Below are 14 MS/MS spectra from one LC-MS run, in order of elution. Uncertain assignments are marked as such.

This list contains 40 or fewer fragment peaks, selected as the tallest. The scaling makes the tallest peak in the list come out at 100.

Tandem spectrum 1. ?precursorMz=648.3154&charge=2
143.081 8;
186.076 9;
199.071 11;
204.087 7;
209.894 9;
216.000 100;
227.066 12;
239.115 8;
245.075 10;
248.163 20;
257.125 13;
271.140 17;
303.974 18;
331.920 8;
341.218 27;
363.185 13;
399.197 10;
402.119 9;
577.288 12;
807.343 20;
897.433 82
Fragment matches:
- 341.218: y3 +PPK
- 897.433: y9
- 143.081: b2 +AA
- 271.140: b3 +Q
- 399.197: b4 +Q
Ranking:
- AAQQPSGGEEPPK (90%)
Theoretical neutral mass: 1294.6153 Da
Mass error: +0.7 ppm
Explained intensity: 34%
Bond coverage: 4 of 12
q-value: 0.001
Organism: Bos taurus

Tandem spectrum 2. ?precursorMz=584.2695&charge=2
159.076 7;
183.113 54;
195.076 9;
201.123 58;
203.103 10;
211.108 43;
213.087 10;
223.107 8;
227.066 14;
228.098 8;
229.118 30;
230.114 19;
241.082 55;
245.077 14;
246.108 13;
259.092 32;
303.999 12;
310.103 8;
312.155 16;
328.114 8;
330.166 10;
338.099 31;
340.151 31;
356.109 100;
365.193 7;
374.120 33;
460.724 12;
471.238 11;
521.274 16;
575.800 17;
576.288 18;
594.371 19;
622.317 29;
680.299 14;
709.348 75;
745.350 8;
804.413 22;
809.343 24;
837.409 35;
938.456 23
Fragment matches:
- 680.299: y5
- 809.343: y6 +E
- 159.076: b2 +TG
- 246.108: b3 +S
- 745.350: y6-CH4SO
- 228.098: b3-H2O
Ranking:
- TGSLEEM[Oxidation]TQR (90%)
Theoretical neutral mass: 1166.5238 Da
Mass error: +0.6 ppm
Explained intensity: 8%
Bond coverage: 4 of 9
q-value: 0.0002
Organism: Bos taurus
Likely also present: DLTQSTSSTAR, 2+, precursor 583.79. Ions: b2 229.118, b3 330.166, y6 622.317, y7 709.348, y8 837.409, y9 938.456

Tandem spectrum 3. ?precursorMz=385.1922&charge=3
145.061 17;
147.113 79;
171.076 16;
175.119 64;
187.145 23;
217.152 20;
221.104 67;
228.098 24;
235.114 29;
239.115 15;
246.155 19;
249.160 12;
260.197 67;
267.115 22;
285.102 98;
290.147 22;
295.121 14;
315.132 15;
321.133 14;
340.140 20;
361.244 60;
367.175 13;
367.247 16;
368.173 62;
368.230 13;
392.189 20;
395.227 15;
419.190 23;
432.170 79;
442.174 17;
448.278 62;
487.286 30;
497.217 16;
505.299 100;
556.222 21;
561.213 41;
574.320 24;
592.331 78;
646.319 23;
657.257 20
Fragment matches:
- 175.119: y1 +R
- 290.147: y2 +D
- 419.190: y3 +E
- 646.319: y5 +NL
- 392.189: y6++ +H
Ranking:
- EQIHNLEDR (80%)
Likely also present: M[Oxidation]HFESGSTLK, 3+, precursor 384.85. Ions: y1 147.113, y2 260.197, b2 285.102, y3 361.244, b3 432.170, y4 448.278, y5 505.299, b4 561.213, y6 592.331

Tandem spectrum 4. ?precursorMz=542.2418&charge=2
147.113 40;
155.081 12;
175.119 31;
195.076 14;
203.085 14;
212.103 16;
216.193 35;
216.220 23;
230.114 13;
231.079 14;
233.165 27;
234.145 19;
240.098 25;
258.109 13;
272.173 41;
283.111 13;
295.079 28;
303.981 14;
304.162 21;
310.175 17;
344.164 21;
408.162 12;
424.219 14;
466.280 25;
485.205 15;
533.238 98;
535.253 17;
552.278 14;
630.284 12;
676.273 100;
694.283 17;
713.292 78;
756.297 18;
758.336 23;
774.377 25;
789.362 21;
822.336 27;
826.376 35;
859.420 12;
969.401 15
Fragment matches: none
Ranking: unknown

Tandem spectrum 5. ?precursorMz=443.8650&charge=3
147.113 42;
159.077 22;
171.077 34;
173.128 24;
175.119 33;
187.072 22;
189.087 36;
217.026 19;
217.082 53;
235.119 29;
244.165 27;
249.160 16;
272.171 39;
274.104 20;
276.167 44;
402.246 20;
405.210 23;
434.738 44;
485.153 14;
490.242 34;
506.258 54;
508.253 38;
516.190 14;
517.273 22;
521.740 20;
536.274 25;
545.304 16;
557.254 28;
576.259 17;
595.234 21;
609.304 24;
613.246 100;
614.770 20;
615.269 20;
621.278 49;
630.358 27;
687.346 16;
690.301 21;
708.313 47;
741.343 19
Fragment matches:
- 147.113: y1 +K
- 690.301: b6
- 173.128: a2
Ranking:
- SLWESSC[Carbamidomethyl]DFAK (25%)

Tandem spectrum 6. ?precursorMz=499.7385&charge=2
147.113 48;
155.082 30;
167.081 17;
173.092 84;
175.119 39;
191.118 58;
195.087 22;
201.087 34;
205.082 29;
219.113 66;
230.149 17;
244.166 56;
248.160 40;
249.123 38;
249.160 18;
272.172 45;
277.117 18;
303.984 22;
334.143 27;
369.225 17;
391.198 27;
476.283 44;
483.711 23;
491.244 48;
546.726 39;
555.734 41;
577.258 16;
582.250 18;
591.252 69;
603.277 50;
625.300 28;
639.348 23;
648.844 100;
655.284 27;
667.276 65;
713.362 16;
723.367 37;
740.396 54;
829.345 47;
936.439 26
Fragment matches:
- 147.113: y1 +K
- 667.276: y5
- 334.143: y5++
- 219.113: b2 +AF
- 230.149: y2-CH4SO
- 277.117: y2-NH3
- 603.277: y5-CH4SO
- 191.118: a2
Ranking:
- AFLPEM[Oxidation]M[Oxidation]K (90%)
Theoretical neutral mass: 997.4613 Da
Mass error: +1.2 ppm
Explained intensity: 23%
Bond coverage: 3 of 7
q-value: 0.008
Organism: Bos taurus

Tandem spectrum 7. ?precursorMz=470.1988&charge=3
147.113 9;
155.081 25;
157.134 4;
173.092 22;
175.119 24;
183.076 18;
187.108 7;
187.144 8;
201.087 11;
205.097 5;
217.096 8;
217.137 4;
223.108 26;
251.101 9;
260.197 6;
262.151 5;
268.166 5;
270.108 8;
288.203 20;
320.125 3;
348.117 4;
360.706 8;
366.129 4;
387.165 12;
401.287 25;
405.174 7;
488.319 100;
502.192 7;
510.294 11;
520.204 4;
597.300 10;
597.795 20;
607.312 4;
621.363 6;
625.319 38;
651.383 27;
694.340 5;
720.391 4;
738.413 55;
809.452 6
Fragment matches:
- 175.119: y1 +R
- 262.151: y2 +S
Ranking:
- ADMFDDIHSDSR (60%)
Likely also present: EASYSLIR, 2+, precursor 469.75. Ions: b2 201.087, y2 288.203, y3 401.287, y4 488.319, y5 651.383, y6 738.413, y7 809.452

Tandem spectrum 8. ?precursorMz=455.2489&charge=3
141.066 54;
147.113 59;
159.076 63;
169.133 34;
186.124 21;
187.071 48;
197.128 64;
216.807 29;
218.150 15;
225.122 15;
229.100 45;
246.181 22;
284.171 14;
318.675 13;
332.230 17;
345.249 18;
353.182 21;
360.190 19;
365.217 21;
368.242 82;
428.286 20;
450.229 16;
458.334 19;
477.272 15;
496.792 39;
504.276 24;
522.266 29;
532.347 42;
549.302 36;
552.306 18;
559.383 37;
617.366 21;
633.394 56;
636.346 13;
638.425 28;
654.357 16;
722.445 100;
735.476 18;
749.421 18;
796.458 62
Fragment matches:
- 504.276: y4
- 617.366: y5 +I
- 522.266: b5
Ranking:
- LHGDVPQIEVTR (90%)
Theoretical neutral mass: 1362.7256 Da
Mass error: -0.5 ppm
Explained intensity: 6%
Bond coverage: 3 of 11
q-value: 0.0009
Organism: Bos taurus
Likely also present: GEYTLVVK, 2+, precursor 454.76. Ions: y1 147.113, b2 187.071, y2 246.181, y3 345.249, y4 458.334, y5 559.383, y6 722.445

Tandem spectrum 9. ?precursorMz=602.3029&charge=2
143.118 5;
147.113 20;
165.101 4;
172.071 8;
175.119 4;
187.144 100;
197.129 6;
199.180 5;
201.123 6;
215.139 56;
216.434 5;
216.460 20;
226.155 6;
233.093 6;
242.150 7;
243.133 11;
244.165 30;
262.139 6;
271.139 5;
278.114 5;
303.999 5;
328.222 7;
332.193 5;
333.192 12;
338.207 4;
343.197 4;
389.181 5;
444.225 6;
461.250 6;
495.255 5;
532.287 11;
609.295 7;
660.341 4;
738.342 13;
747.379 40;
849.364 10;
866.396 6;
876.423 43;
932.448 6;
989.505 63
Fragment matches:
- 147.113: y1 +K
- 332.193: y3 +GQ
- 495.255: y4 +Y
- 609.295: y5 +N
- 738.342: y6 +E
- 866.396: y7 +Q
- 338.207: b3 +[Gln->pyro-Glu]-QIL
- 849.364: y7-NH3
- 197.129: a2
Ranking:
- [Gln->pyro-Glu]-QILQENYGQK (90%)
Theoretical neutral mass: 1202.5932 Da
Mass error: -1.6 ppm
Explained intensity: 13%
Bond coverage: 6 of 9
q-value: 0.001
Organism: Bos taurus
Likely also present: TLLESQAQWK, 2+, precursor 602.32. Ions: b2 215.139, b3 328.222, y2 333.192, y3 461.250, y4 532.287, y5 660.341, y6 747.379, y7 876.423, y8 989.505

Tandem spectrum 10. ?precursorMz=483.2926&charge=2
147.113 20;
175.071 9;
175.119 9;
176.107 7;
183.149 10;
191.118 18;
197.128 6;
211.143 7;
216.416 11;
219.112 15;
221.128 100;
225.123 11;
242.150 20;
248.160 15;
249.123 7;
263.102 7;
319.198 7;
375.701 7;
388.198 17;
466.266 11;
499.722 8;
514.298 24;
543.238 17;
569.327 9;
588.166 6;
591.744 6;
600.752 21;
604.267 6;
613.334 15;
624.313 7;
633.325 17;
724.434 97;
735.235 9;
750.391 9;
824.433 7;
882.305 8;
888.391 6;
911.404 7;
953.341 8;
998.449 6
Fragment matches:
- 175.119: y1 +R
- 514.298: y4 +PLE
- 724.434: y6 +PL
- 242.150: b2 +LQ
- 225.123: b2-NH3
Ranking:
- LQPLPLER (85%)
Theoretical neutral mass: 964.5706 Da
Mass error: +0.1 ppm
Explained intensity: 27%
Bond coverage: 3 of 7
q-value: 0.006
Organism: Bos taurus

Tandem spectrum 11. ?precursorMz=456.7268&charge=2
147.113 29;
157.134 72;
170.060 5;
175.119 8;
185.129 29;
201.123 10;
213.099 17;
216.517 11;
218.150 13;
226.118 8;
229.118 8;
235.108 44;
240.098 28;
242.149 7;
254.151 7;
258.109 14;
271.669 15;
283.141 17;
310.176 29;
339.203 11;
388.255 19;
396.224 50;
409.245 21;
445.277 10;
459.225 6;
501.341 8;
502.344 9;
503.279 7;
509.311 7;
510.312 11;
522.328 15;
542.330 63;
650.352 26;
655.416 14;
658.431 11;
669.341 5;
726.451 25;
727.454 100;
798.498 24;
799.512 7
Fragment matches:
- 147.113: y1 +K
- 503.279: y4 +QEV
- 650.352: y5 +F
- 235.108: a2
Ranking:
- DFFQEVK (60%)
- FFDGDLAK (10%)
More than one sequence is compatible with the scan.

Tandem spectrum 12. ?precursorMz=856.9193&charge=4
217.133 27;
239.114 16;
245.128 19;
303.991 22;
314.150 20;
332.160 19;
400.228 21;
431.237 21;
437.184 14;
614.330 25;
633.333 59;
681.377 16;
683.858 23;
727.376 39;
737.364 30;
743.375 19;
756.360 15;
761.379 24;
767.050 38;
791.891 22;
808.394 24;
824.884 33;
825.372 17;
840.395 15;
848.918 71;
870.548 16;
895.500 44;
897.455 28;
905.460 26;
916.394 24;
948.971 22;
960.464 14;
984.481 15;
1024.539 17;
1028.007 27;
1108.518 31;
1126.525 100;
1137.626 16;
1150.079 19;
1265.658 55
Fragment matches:
- 431.237: y4
- 681.377: y6 +HI
- 897.455: y8 +TD
- 1265.658: y12
- 633.333: y12++
- 683.858: y13++ +T
- 727.376: y14++ +S
- 791.891: y15++ +E
- 848.918: y16++ +N
- 905.460: y17++ +L
- 948.971: y18++ +S
- 984.481: y19++ +A
- 1028.007: y20++ +S
- 1150.079: y22++ +PF
- 767.050: y22+++
- 916.394: b7
- 1126.525: b9 +PI
- 840.395: y16-NH3++
- 1108.518: b9-H2O
- 217.133: internal-PF-CO
- 245.128: internal-PF
- 314.150: internal-PFS-H2O
- 332.160: internal-PFS
- 737.364: internal-PHYEPI
Ranking:
- EM[Oxidation]LPHYEPIPFSASLNESTPTGITDHIAQGR (90%)
Theoretical neutral mass: 3423.6405 Da
Mass error: +2.2 ppm
Explained intensity: 69%
Bond coverage: 14 of 30
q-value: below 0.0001
Organism: Bos taurus

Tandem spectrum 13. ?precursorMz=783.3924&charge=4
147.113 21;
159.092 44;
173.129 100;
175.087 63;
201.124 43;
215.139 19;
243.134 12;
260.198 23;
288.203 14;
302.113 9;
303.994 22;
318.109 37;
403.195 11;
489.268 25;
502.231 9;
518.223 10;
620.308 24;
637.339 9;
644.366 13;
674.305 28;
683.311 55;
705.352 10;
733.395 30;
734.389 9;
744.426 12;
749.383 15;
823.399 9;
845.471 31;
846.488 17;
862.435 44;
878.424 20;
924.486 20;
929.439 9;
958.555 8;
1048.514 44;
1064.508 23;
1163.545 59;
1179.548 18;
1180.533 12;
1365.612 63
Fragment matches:
- 147.113: y1 +K
- 744.426: y7
- 845.471: y8 +T
- 958.555: y9 +I
- 637.339: y12++ +PM[Oxidation]A
- 243.134: b2 +LE
- 929.439: b16++
- 215.139: a2
- 159.092: Imm-W
Ranking:
- LEDTLWTGLTDTHVQM[Oxidation]PM[Oxidation]AITAENLAVK (60%)

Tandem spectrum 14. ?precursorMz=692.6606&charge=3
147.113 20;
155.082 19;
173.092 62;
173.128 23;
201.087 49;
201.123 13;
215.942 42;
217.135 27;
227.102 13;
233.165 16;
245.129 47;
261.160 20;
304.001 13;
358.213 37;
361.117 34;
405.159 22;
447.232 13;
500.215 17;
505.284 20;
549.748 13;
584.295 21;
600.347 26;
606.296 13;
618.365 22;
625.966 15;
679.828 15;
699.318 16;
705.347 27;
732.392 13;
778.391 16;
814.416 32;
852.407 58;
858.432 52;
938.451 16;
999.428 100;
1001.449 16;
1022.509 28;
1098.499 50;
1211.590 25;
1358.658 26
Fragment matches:
- 147.113: y1 +K
- 447.232: y3 +NW
- 584.295: y4 +H
- 699.318: y5 +D
- 999.428: y8 +GQD
- 500.215: y8++
- 1098.499: y9 +V
- 549.748: y9++
- 1211.590: y10 +L
- 606.296: y10++
- 1358.658: y11 +F
- 679.828: y11++
- 858.432: y14++ +PFL
- 938.451: y15++ +C[Carbamidomethyl]
- 625.966: y15+++
- 201.087: b2 +AE
- 361.117: b3 +C[Carbamidomethyl]
- 173.092: a2
- 217.135: internal-PF-CO
- 233.165: internal-FL-CO
- 245.129: internal-PF
- 261.160: internal-FL
- 358.213: internal-PFL
- 405.159: internal-C[Carbamidomethyl]PF
- 505.284: internal-PFLF
- 618.365: internal-PFLFL
Ranking:
- AEC[Carbamidomethyl]PFLFLVGQDDHNWK (99%)
Theoretical neutral mass: 2074.9571 Da
Mass error: +1.4 ppm
Explained intensity: 69%
Bond coverage: 10 of 16
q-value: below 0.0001
Organism: Bos taurus

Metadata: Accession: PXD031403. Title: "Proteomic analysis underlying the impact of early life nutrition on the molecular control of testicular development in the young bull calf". Taxon: Bos taurus. Sample details: material: testes parenchyma. The protease here was trypsin. For these measurements the instrument was Q Exactive and fragmentation was done by HCD.